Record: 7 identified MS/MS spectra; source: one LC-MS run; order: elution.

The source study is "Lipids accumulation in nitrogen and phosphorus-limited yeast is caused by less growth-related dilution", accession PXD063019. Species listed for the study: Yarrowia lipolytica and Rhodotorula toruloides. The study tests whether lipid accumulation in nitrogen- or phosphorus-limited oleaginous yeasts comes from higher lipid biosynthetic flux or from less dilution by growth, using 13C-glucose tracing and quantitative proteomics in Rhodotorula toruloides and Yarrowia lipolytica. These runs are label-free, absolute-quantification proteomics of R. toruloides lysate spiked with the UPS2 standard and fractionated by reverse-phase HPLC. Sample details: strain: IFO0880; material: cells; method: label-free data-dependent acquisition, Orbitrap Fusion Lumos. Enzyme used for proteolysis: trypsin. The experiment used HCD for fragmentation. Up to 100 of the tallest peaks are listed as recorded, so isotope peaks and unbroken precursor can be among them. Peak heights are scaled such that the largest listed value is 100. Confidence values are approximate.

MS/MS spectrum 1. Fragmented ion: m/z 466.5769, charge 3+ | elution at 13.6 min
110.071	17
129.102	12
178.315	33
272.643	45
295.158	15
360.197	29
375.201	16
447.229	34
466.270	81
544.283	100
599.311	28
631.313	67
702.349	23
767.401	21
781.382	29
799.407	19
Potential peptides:
1) NKPASTPASPSGAGR (0.90)
Order not fixed by the main ion series: N1-T6, G12-R15
Assignments:
360.197,y4
447.229,y5
544.283,y6
272.643,y6++
631.313,y7
702.349,y8
799.407,y9
599.311,b6
767.401,b8
375.201,b8-H2O++

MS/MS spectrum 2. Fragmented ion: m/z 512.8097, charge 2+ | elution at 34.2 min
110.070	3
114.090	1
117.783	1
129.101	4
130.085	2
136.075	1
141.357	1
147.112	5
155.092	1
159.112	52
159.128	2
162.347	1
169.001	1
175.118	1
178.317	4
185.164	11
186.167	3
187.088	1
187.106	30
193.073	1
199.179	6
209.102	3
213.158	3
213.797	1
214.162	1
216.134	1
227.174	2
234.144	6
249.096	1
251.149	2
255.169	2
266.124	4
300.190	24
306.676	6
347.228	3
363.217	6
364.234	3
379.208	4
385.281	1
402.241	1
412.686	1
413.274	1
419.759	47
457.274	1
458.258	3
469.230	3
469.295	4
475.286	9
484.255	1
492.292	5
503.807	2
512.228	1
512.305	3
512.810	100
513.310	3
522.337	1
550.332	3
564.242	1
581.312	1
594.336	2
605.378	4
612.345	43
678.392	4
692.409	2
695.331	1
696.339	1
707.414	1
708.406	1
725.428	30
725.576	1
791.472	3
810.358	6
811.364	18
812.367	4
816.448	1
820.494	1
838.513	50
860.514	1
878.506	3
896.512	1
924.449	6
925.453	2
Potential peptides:
1) SVLIHQLSK (0.99)
Order not fixed by the main ion series: none
Assignments:
147.112,y1
234.144,y2
347.228,y3
475.286,y4
612.345,y5
306.676,y5++
725.428,y6
363.217,y6++
838.513,y7
419.759,y7++
469.295,y8++
187.106,b2
300.190,b3
413.274,b4
550.332,b5
678.392,b6
791.472,b7
878.506,b8
129.101,y1-H2O
130.085,y1-NH3
216.134,y2-H2O
457.274,y4-H2O
458.258,y4-NH3
594.336,y5-H2O
707.414,y6-H2O
708.406,y6-NH3
820.494,y7-H2O
159.112,a2
385.281,a4
522.337,a5
503.807,precursor-H2O++
512.810,precursor++
185.164,int(VL-CO)
199.179,int(LI-CO)
213.158,int(VL)
227.174,int(LI)
251.149,int(IH)
266.124,int(HQ)
364.234,int(LIH)
379.208,int(IHQ)
492.292,int(LIHQ)
110.070,imm H
186.167,int(VL-CO) 13C
513.310,precursor++ 13C

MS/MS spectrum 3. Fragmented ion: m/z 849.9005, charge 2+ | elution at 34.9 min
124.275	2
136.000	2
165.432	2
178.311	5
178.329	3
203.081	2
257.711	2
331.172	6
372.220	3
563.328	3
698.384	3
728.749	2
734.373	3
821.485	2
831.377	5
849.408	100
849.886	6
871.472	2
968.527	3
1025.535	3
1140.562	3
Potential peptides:
1) WGGGGGSDGPPPGGPPPPR (0.90)
Order not fixed by the main ion series: W1-S7, P11-G14, P15-R19
Assignments:
563.328,y5
871.472,y9
968.527,y10
1025.535,y11
1140.562,y12

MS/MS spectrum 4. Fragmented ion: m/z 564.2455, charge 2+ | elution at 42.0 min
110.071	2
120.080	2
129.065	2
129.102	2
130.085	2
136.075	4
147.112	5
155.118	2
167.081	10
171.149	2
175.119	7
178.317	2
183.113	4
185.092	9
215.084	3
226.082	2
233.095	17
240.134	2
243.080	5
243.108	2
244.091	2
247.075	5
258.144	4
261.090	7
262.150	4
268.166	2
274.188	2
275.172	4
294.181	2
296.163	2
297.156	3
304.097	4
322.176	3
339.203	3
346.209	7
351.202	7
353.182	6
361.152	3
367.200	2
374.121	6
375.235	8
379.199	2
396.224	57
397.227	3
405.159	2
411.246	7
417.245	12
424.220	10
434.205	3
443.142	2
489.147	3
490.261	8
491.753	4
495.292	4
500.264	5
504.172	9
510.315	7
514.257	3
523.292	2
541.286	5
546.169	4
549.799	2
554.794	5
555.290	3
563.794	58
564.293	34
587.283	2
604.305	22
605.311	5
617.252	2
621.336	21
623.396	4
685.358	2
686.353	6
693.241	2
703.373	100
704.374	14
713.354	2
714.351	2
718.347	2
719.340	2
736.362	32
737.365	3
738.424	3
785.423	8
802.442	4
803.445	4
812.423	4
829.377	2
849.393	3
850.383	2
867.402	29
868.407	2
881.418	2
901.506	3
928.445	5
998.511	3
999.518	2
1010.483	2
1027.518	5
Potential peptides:
1) EMMDGFAAQK (0.99)
Order not fixed by the main ion series: E1-M2, G5-F6
Assignments:
147.112,y1
275.172,y2
346.209,y3
417.245,y4
621.336,y6
736.362,y7
867.402,y8
434.205,y8++
261.090,b2
129.102,y1-H2O
130.085,y1-NH3
258.144,y2-NH3
604.305,y6-NH3
718.347,y7-H2O
719.340,y7-NH3
849.393,y8-H2O
850.383,y8-NH3
243.080,b2-H2O
374.121,b3-H2O
489.147,b4-H2O
546.169,b5-H2O
693.241,b6-H2O
233.095,a2
304.097,int(MDG)
120.080,imm F
605.311,y6-NH3 13C
737.365,y7 13C
868.407,y8 13C

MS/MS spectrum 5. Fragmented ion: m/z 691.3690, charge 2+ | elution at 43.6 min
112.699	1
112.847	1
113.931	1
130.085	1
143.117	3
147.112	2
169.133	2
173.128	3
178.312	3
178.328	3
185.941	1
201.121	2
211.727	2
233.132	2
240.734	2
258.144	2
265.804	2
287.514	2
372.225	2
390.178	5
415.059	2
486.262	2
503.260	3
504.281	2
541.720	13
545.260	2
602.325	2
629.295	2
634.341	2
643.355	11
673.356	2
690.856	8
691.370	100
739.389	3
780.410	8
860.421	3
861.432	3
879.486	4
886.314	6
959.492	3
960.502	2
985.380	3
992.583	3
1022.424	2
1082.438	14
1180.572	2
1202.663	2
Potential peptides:
1) NFQLVHPSANVR (0.90)
Order not fixed by the main ion series: F2-Q3, P7-R12
Assignments:
643.355,y6
780.410,y7
879.486,y8
992.583,y9
634.341,y11++
390.178,b3
503.260,b4
602.325,b5
739.389,b6
691.370,precursor++

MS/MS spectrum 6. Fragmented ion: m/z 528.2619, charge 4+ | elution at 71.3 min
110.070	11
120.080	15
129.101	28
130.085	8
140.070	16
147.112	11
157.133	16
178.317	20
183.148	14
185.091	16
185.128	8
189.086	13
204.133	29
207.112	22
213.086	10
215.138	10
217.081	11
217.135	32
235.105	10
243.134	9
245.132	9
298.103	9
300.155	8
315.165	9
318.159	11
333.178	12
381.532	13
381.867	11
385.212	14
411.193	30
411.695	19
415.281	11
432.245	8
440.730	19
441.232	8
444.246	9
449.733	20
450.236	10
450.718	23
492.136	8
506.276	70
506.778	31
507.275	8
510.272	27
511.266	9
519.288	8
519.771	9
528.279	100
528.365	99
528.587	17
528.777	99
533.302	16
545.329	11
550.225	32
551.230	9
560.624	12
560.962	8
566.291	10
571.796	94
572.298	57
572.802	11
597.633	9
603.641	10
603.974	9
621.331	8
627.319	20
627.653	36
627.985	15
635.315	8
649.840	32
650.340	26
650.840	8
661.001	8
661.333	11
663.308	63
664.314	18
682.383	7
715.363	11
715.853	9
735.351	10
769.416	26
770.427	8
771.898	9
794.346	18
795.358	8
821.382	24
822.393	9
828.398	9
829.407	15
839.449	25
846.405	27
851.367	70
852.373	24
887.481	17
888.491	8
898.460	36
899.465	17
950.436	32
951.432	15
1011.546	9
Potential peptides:
1) ETAEHIMGVMIESHLVEGK (0.99)
Order not fixed by the main ion series: none
Assignments:
147.112,y1
204.133,y2
333.178,y3
432.245,y4
545.329,y5
682.383,y6
769.416,y7
385.212,y7++
898.460,y8
449.733,y8++
300.155,y8+++
1011.546,y9
506.276,y9++
571.796,y10++
381.532,y10+++
621.331,y11++
649.840,y12++
715.363,y13++
771.898,y14++
560.624,y15+++
603.641,y16+++
627.319,y17+++
661.001,y18+++
129.101,y1-H2O
130.085,y1-NH3
315.165,y3-H2O
440.730,y8-H2O++
213.086,b2-H2O
550.225,b5-H2O
663.308,b6-H2O
794.346,b7-H2O
851.367,b8-H2O
950.436,b9-H2O
189.086,int(ES-CO)
215.138,int(IE-CO)
217.081,int(ES)
217.135,int(IM-CO)
243.134,int(IE)
245.132,int(IM)
110.070,imm H
381.867,y10+++ 13C
441.232,y8-H2O++ 13C
450.236,y8++ 13C
506.778,y9++ 13C
507.275,y9++ 13C2
551.230,b5-H2O 13C
560.962,y15+++ 13C
572.298,y10++ 13C
572.802,y10++ 13C2
603.974,y16+++ 13C
627.653,y17+++ 13C
627.985,y17+++ 13C2
650.340,y12++ 13C
650.840,y12++ 13C2
661.333,y18+++ 13C
664.314,b6-H2O 13C
852.373,b8-H2O 13C
899.465,y8 13C
951.432,b9-H2O 13C

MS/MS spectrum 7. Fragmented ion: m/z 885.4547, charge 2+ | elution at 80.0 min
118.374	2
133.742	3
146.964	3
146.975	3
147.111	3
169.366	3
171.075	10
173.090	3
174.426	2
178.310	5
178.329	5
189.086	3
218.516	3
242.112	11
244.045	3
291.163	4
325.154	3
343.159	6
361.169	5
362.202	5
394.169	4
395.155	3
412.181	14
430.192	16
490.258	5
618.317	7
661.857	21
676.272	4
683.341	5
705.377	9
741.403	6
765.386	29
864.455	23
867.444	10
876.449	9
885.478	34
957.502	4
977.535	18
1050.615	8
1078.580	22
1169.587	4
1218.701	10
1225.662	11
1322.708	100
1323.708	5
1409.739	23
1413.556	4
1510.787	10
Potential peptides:
1) STATSPFTLVFQQAGSK (0.99)
Order not fixed by the main ion series: S1-T2, G15-S16
Assignments:
147.111,y1
291.163,y3
362.202,y4
490.258,y5
618.317,y6
765.386,y7
864.455,y8
977.535,y9
1078.580,y10
1225.662,y11
1322.708,y12
661.857,y12++
1409.739,y13
705.377,y13++
1510.787,y14
189.086,b2
361.169,b4
171.075,b2-H2O
242.112,b3-H2O
343.159,b4-H2O
430.192,b5-H2O
876.449,precursor-H2O++
173.090,int(TA)
1323.708,y12 13C